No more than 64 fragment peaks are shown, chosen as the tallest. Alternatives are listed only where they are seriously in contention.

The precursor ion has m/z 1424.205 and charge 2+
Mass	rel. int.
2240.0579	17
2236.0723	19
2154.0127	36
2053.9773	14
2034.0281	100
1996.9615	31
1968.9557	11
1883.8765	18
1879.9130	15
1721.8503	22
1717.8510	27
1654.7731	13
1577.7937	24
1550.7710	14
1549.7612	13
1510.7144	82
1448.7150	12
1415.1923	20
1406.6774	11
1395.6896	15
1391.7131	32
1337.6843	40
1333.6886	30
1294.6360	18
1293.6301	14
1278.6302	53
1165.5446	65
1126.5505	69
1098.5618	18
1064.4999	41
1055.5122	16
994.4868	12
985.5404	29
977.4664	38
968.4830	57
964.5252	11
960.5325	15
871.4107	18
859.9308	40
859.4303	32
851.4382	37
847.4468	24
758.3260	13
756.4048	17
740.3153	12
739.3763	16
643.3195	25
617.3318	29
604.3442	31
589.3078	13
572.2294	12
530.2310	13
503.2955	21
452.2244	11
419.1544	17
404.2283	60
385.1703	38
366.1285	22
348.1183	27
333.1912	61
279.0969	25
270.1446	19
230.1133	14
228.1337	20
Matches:
#1 YVLTGRYDSAPATDGSGTALGW[+3.9949]TVAWK (confidence 0.90)
Formula: C128H191N33O41
Monoisotopic mass: 2846.3875 Da
Share of listed intensity explained: 46%
Neutral mass: 2846.395 Da
Order taken from the database: Y1-D8, P11-A12, G15-S16, G17-A19, W26-K27
Fragment matches:
  333.1912 y2
  404.2283 y3
  503.2955 y4
  604.3442 y5
  851.4382 y7
  964.5252 y8
  1337.6843 y13
  1721.8503 y17
  1879.9130 y19
  968.4830 b8
  1055.5122 b9
  1126.5505 b10
  1294.6360 b12
  1395.6896 b13
  1510.7144 b14
  1654.7731 b16
  1883.8765 b19
  1996.9615 b20
  2053.9773 b21
  1098.5618 a10
  1968.9557 a20
  1415.1923 precursor-H2O²⁺
  230.1133 internal-GTA
  270.1446 internal-PAT
  348.1183 internal-YDS-H2O
  366.1285 internal-YDS
  385.1703 internal-PATD

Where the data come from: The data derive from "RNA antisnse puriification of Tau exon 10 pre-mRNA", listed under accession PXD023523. Biological source: Homo sapiens. Experimental condition: strain: SH-SY5Y; material: cells; genotype: stably expressing Tau minigene; treatment: GAPDH mRNA probe pull-down (control); extract: RNA antisense purification after UV crosslinking. Protein cleavage by trypsin. Instrument and fragmentation method: Q Exactive HF, HCD.